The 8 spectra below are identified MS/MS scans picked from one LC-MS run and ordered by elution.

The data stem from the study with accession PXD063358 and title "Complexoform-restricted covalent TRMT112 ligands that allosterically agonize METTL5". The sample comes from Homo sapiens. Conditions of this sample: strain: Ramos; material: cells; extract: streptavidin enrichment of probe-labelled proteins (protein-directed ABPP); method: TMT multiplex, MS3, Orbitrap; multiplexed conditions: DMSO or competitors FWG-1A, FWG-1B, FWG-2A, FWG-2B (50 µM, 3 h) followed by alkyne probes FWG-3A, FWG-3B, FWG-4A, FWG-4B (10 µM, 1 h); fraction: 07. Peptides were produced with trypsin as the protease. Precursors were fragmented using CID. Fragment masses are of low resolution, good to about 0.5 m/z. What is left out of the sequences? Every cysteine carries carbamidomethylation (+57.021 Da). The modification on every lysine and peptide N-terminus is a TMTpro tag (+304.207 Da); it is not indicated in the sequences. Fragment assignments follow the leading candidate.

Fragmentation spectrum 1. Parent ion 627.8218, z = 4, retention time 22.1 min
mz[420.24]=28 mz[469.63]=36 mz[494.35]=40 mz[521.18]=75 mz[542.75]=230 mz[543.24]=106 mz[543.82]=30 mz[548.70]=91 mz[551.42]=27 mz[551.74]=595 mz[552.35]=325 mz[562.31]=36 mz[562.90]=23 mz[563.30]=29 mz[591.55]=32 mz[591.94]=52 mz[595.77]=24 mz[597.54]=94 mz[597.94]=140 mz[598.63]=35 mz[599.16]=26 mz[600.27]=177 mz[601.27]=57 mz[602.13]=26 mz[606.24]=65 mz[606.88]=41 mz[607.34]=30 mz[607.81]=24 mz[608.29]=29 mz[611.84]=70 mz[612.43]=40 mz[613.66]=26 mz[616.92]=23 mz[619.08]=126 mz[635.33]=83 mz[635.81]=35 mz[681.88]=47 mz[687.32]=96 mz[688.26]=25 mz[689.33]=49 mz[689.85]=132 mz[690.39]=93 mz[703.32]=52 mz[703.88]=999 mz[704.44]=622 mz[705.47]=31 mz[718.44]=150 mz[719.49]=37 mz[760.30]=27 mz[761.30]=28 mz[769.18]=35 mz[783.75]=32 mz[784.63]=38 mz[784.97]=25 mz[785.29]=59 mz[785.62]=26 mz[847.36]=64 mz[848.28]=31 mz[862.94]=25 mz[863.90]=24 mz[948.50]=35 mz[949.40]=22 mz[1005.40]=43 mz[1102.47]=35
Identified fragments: 600.27: y6, 687.32: y7 +S, 847.36: y8 +C, 948.50: y9 +T, 1005.40: y10 +G, 1102.47: y11 +P, 551.74: y11 2+, 597.94: y18 3+, 718.44: b4, 635.33: b10 2+, 703.88: b11 2+ +H, 690.39: a4, 542.75: b7 2+ or y11-H2O 2+, 601.27: y6 isotope, 688.26: y7 isotope, 719.49: b4 isotope, 848.28: y8 isotope, 949.40: y9 isotope
Candidate sequences:
1. GNLELRPGGAHPGTCSPSRPGS [90%]

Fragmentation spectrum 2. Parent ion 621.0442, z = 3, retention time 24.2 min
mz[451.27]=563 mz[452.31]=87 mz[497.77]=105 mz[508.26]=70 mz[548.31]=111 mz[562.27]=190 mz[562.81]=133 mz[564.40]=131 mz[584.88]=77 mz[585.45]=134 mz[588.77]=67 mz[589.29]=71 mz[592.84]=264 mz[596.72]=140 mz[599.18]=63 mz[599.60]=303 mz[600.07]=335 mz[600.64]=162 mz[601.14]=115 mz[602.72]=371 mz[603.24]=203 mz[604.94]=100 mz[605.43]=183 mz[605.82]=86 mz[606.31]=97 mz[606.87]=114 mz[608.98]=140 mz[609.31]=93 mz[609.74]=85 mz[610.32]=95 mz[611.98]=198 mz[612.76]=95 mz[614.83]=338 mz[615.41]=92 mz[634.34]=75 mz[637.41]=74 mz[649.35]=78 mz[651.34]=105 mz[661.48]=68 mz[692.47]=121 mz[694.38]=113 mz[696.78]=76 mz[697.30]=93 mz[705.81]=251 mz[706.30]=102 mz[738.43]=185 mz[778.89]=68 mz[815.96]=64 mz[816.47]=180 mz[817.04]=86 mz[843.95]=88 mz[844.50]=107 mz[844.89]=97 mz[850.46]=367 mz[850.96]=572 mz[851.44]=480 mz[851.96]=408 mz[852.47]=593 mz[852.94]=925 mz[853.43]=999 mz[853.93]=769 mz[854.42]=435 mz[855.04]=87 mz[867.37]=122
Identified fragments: 451.27: y1 +K, 564.40: y2 +L, 651.34: y3 +S, 738.43: y4 +S, 867.37: y5 +E, 649.35: b6 2+, 705.81: b7 2+ +L, 634.34: y3-NH3, 562.81: y7 2+ or b4 2+, 452.31: y1 isotope
Candidate sequences:
1. KQEESSLK [99%]

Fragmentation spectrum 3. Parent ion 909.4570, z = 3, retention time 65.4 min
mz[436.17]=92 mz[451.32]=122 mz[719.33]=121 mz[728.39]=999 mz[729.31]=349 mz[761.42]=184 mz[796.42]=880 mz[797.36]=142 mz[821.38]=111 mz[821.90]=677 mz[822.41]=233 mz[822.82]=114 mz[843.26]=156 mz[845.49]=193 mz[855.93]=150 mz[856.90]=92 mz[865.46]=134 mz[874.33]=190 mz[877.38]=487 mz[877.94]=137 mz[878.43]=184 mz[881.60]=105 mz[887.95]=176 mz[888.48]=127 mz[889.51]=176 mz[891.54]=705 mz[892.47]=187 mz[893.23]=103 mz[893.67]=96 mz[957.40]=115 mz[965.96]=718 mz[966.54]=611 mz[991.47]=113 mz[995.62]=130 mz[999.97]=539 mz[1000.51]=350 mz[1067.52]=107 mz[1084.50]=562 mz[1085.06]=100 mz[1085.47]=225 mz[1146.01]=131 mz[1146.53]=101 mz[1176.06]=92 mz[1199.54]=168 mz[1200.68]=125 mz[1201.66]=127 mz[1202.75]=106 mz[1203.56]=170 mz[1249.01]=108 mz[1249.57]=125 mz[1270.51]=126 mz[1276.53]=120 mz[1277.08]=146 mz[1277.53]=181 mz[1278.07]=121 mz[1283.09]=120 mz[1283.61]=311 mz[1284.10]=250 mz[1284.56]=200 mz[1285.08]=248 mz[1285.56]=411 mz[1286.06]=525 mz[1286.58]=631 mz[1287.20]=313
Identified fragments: 436.17: y3 +NFR, 728.39: y5 +YE, 843.26: y6 +D, 1084.50: y8 +QL, 1199.54: y9 +D, 1270.51: y10 +A, 965.96: y14 2+, 1176.06: y18 2+, 796.42: b5, 821.90: b11 2+, 999.97: b14 2+ +QLD, 1146.01: b16 2+ +YE, 1203.56: b17 2+ +N, 1276.53: b18 2+ +F, 1067.52: y8-NH3, 729.31: y5 isotope, 797.36: b5 isotope, 1200.68: y9 isotope
Candidate sequences:
1. ATGFDGGNKADQLDYENFR [98%]

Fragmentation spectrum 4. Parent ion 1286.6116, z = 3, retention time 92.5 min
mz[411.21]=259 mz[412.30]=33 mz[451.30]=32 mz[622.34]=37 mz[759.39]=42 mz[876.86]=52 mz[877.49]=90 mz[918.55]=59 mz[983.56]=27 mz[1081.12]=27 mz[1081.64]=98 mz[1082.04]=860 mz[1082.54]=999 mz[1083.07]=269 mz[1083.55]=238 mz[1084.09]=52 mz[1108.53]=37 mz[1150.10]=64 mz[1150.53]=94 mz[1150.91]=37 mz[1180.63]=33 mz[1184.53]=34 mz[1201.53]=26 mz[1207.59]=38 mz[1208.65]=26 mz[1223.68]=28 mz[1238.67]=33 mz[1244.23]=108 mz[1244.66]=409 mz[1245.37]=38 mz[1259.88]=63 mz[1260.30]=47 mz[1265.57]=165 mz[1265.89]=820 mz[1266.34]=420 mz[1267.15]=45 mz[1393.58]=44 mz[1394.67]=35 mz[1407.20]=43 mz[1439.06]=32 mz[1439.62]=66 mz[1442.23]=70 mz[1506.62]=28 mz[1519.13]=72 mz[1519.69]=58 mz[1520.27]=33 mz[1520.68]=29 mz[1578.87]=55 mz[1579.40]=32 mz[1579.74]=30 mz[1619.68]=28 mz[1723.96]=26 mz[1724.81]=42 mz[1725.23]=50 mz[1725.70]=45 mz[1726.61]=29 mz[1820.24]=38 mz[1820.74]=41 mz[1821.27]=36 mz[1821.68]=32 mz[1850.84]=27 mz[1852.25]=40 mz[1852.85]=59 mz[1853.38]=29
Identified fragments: 451.30: y1 +K, 622.34: b3 +AFV, 759.39: b4 +H, 1108.53: b6 +WY, 1207.59: b7 +V, 1393.58: b9 +GE, 1238.67: b19 2+, 1394.67: b9 isotope
Candidate sequences:
1. AFVHWYVGEGM(+15.99)EEGEFSEAREDM(+15.99)AALEK [90%]

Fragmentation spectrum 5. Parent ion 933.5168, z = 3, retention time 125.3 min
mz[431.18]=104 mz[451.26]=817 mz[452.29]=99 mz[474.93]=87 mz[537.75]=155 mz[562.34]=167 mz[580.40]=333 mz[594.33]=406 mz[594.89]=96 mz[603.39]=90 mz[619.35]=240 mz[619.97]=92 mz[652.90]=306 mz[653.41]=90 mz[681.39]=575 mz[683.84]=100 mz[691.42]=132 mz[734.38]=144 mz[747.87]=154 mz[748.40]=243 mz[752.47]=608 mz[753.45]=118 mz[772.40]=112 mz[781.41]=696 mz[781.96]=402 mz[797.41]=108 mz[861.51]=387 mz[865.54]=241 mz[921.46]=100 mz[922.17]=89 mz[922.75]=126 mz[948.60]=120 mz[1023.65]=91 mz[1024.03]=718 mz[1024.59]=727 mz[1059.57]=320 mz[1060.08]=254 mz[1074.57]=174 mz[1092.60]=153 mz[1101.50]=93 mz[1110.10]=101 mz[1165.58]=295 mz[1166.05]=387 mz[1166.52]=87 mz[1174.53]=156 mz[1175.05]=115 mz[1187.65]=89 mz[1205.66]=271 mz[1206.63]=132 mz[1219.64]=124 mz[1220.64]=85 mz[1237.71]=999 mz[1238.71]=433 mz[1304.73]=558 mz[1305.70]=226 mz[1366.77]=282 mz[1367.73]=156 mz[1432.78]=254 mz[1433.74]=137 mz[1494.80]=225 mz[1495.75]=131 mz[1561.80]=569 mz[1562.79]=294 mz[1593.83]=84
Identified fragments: 451.26: y1 +K, 580.40: y2 +E, 681.39: y3 +T, 752.47: y4 +A, 865.54: y5 +L, 1237.71: y8 +PFQ, 619.35: y8 2+, 1366.77: y9 +E, 683.84: y9 2+, 1494.80: y10 +Q, 747.87: y10 2+, 1593.83: y11 +V, 797.41: y11 2+, 562.34: b3 +SVA, 691.42: b4 +E, 748.40: b5 +G, 861.51: b6 +L, 948.60: b7 +S, 474.93: b7 2+, 1092.60: b9 +GS, 1205.66: b10 +L, 603.39: b10 2+, 1304.73: b11 +V, 652.90: b11 2+, 1432.78: b12 +Q, 1561.80: b13 +E, 781.41: b13 2+, 1024.03: b17 2+, 1059.57: b18 2+ +A, 1174.53: b20 2+ +TE, 734.38: y4-H2O, 1074.57: b9-H2O, 1187.65: b10-H2O, 594.33: b10-H2O 2+, 772.40: b13-H2O 2+, 1165.58: b20-H2O 2+, 1110.10: b19 2+ or y18-H2O 2+, 452.29: y1 isotope, 753.45: y4 isotope, 1206.63: b10 isotope, 1238.71: y8 isotope, 1305.70: b11 isotope, 1367.73: y9 isotope, 1433.74: b12 isotope, 1495.75: y10 isotope, 1562.79: b13 isotope
Candidate sequences:
1. SVAEGLSGSLVQEPFQLATEK [99%]

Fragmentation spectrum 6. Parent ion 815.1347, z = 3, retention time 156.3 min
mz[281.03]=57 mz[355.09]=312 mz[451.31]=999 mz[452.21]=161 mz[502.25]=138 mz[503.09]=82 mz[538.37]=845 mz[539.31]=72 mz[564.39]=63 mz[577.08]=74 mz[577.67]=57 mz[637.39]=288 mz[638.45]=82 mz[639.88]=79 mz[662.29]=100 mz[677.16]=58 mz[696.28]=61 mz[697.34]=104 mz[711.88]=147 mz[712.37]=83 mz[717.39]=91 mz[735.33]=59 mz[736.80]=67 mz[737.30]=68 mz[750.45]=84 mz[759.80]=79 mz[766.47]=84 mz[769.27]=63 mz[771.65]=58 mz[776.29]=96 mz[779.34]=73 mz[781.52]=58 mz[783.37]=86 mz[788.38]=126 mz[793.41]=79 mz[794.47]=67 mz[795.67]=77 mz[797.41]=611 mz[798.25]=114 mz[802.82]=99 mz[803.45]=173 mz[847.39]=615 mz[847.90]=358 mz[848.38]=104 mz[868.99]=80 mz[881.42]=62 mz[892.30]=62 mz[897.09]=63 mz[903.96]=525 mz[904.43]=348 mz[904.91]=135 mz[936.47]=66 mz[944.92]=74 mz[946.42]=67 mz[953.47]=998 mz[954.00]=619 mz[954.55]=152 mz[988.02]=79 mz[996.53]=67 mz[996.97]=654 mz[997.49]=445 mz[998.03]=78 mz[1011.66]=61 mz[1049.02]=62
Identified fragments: 451.31: y1 +K, 538.37: y2 +S, 637.39: y3 +V, 750.45: y4 +L, 783.37: b4, 662.29: b9 2+, 711.88: b10 2+ +V, 776.29: b11 2+ +E, 847.39: b13 2+ +AA, 903.96: b14 2+ +L, 953.47: b15 2+ +V, 996.97: b16 2+ +S, 452.21: y1 isotope, 539.31: y2 isotope, 638.45: y3 isotope
Candidate sequences:
1. YDSLLEQGLVEAALVSK [90%]

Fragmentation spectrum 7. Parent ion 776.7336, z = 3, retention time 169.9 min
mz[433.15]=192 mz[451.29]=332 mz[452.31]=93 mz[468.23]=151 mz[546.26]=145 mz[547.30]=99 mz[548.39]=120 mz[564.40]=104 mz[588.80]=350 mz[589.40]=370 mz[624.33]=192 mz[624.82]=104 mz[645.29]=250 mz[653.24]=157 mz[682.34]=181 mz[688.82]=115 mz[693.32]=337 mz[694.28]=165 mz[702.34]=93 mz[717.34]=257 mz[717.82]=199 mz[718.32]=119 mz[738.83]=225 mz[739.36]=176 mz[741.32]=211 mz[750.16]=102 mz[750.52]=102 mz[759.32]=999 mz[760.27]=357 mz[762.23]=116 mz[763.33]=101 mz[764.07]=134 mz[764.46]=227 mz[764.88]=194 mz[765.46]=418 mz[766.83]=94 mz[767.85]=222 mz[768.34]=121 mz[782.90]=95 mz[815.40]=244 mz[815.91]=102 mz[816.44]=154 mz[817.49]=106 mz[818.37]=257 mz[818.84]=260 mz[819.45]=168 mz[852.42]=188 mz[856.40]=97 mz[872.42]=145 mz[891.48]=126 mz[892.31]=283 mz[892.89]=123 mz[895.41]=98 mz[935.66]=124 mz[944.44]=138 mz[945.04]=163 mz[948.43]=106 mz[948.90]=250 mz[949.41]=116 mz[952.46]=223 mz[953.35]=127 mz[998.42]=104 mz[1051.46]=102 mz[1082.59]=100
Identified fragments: 433.15: y3 +EER, 546.26: y4 +I, 693.32: y5 +F, 764.46: y6 +A, 895.41: y7 +M, 952.46: y8 +G, 768.34: y14 2+, 935.66: b6, 588.80: b8 2+ +QI, 717.34: b11 2+ +AEG, 782.90: b12 2+ +M, 892.31: b14 2+ +AF, 765.46: a4, 624.33: b9 2+ or y11-H2O 2+, 694.28: y5 isotope, 953.35: y8 isotope
Candidate sequences:
1. LLDM(+15.99)AAQIAEGMAFIEER [90%]

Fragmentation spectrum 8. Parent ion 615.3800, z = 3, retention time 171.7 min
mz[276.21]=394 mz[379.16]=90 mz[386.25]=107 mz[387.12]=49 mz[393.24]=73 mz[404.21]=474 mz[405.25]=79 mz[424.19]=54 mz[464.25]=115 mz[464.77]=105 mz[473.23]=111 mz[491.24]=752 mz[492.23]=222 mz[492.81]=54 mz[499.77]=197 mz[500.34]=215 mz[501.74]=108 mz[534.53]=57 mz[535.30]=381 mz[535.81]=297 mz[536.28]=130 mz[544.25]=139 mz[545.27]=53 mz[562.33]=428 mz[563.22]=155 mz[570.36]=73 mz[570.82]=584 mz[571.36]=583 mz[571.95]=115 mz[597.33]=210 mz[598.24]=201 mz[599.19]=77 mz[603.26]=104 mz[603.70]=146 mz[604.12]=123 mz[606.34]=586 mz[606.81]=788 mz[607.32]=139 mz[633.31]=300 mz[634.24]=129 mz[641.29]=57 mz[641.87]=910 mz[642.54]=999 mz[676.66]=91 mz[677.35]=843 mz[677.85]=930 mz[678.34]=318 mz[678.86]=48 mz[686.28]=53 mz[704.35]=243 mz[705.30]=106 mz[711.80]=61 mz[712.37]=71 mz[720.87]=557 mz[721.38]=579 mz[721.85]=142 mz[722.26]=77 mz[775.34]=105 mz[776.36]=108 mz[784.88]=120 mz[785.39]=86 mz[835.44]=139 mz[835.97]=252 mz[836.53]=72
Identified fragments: 276.21: y2 +TR, 404.21: y3 +Q, 491.24: y4 +S, 562.33: y5 +A, 633.31: y6 +A, 704.35: y7 +A, 775.34: y8 +A, 424.19: y9 2+ +A, 535.30: b8 2+, 570.82: b9 2+ +A, 606.81: b10 2+ +A, 641.87: b11 2+ +A, 677.85: b12 2+ +A, 721.38: b13 2+ +S, 784.88: b14 2+ +Q, 835.97: b15 2+ +T, 386.25: y3-H2O, 473.23: y4-H2O, 686.28: y7-H2O, 544.25: y12 2+ or y5-H2O, 405.25: y3 isotope, 492.23: y4 isotope, 563.22: y5 isotope, 634.24: y6 isotope, 705.30: y7 isotope
Candidate sequences:
1. LLLLLGAAAAAASQTR [99%]